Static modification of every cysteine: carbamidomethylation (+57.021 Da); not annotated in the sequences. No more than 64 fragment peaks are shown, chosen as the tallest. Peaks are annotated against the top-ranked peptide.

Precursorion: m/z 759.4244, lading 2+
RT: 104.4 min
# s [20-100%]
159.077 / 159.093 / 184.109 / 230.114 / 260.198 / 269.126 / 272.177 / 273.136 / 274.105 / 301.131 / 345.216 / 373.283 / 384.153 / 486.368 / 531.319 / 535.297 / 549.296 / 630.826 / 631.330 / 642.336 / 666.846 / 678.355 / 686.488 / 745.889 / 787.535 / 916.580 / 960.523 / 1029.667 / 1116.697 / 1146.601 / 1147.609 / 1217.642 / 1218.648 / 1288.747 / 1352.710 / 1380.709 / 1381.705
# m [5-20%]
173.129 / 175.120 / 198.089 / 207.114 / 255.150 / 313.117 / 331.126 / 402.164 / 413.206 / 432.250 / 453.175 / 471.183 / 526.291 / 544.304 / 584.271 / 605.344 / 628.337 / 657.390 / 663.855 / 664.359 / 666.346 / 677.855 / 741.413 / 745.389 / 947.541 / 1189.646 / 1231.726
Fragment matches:
230.11  b3
260.20  y2
269.13  b4-18
274.11  int. TGD
331.13  int. GTGD
373.28  y3
384.15  b5-18
402.16  b5
471.18  b6-18
486.37  y4
584.27  b7-18
686.49  y6
787.54  y7
916.58  y8
1029.67  y9
1116.70  y10
1231.73  y11
1288.75  y12
Likeliest peptide: AGTGDSIETSILILK 75%
Observed mass: 1516.834 Da

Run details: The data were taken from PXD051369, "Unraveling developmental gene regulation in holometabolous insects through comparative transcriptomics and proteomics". Sample from Bombyx mori. Sample conditions: material: whole animal; time: egg, freshly laid (white); stage: egg. Protease: trypsin. Instrument used: Orbitrap Exploris 480. Fragmentation used: HCD.